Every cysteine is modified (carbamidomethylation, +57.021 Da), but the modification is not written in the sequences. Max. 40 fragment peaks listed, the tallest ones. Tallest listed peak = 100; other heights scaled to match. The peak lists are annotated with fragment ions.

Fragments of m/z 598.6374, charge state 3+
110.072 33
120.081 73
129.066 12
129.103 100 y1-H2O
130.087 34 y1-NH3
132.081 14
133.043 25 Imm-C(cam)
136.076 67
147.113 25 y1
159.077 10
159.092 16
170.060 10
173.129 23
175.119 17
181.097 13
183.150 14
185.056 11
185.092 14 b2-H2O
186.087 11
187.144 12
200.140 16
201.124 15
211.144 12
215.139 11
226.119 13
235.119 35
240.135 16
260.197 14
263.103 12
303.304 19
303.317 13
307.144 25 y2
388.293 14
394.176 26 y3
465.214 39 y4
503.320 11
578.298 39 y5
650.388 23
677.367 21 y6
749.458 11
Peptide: TTGQQLASQAMVLASCK - 90%
Modifications: only the fixed ones; Chemical formula: C73H128N22O26S2; Matched intensity: 38%; Bonds covered: 6 of 16; Protein's organism: Mus musculus; Residues whose order the peaks leave open: T1-M11

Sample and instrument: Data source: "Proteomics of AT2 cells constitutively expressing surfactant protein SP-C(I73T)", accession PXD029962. Origin (species): Mus musculus. Recorded for this sample: strain: C57BL/6J; material: isolated lung alveolar type 2 cells; genotype: Sftpc I73T knock-in (I73T/CreERT). Cleavage enzyme: trypsin. MS/MS on Q Exactive HF, fragmentation by HCD.